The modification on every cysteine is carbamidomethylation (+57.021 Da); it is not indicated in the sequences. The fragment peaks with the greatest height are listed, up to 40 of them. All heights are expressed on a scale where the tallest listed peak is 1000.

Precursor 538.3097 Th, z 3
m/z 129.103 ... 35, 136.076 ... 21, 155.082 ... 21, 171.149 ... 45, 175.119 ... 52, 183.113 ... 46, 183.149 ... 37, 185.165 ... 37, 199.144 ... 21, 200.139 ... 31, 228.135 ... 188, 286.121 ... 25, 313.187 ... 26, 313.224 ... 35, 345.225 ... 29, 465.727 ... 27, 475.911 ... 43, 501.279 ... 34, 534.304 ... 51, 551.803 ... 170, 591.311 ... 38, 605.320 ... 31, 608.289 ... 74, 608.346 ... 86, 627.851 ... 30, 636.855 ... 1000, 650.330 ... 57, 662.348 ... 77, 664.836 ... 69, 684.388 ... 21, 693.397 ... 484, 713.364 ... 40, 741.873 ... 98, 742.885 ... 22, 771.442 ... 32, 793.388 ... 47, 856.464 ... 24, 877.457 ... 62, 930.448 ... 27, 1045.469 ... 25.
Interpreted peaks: 175.12: y1; 200.14: a3; 228.14: b3; 345.23: y3; 501.28: y9++; 551.80: y10++; 608.35: y11++; 627.85: y12-H2O++; 636.86: y12++; 693.40: y13++; 771.44: y15++; 856.46: y8-NH3
ID: AGVIGLTQTAARELGR
Estimated probability: 0.99
Runners-up: nothing close
Error: +1.0 ppm
Bonds covered: 8 of 15
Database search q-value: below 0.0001
Organism: Mus musculus
Order taken from the database: G2-V3, Q8-E13, L14-G15
Probable co-eluting peptide: MGPLGLDHMASSIER, 3+, precursor 538.60. Ions: 286.12: b3; 591.31: y5; 662.35: y6; 793.39: y7; 930.45: y8; 1045.47: y9

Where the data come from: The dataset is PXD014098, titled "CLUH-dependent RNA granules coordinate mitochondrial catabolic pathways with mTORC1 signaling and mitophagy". The material is from Mus musculus. The sample: material: primary hepatocytes; genotype: liver-specific Cluh knockout. The proteins underwent trypsin digestion. Fragment spectra were generated by HCD and measured on Q Exactive.